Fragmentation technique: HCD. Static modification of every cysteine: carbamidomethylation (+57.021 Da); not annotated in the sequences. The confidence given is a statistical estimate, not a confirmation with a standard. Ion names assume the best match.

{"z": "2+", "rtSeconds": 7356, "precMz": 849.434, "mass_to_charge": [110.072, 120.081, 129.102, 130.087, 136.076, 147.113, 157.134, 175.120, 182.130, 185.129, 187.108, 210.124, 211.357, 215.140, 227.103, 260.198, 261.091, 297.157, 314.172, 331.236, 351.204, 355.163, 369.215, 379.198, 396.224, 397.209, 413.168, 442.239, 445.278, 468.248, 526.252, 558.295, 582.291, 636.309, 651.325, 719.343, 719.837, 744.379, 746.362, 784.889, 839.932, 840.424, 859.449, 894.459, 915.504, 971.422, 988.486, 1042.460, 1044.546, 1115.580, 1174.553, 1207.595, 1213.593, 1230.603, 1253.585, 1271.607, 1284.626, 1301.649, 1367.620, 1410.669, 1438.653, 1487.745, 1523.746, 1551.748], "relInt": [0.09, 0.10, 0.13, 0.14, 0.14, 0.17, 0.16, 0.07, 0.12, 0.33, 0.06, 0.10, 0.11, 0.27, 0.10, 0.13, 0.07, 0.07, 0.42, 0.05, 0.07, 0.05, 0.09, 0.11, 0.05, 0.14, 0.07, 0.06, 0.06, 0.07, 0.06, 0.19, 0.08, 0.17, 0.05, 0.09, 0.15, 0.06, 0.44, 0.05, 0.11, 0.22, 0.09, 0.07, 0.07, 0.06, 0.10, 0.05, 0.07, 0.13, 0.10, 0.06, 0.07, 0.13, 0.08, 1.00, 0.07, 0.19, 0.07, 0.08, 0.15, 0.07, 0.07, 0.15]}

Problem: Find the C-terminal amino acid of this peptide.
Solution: Lysine [K].

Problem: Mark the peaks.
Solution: 147.113: y1 | 260.198: y2 | 331.236: y3 | 445.278: y4 | 915.504: y8 | 1044.546: y9 | 1115.580: y10 | 558.295: y10^2 | 1230.603: y11 | 1301.649: y12 | 651.325: y12^2 | 1487.745: y14 | 744.379: y14^2 | 397.209: b4 | 468.248: b5 | 1253.585: b12 | 1367.620: b13 | 1438.653: b14 | 719.837: b14^2 | 1551.748: b15 | 129.102: y1-H2O | 130.087: y1-NH3 | 1213.593: y11-NH3 | 1284.626: y12-NH3 | 379.198: b4-H2O | 636.309: b7-H2O | 369.215: a4 | 1410.669: a14 | 1523.746: a15 | 840.424: precursor-H2O^2

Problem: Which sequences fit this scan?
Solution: [Gln->pyro-Glu]-QVSVADAEQRGENALK (fairly confident, 90%)

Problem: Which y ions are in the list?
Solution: y1, y2, y3, y4, y8, y9, y10, y11, y12 and y14.

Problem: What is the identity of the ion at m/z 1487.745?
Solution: The peak at m/z 1487.745 is assigned to y14, which represents the last 14 residues (SVADAEQRGENALK), charge 1+.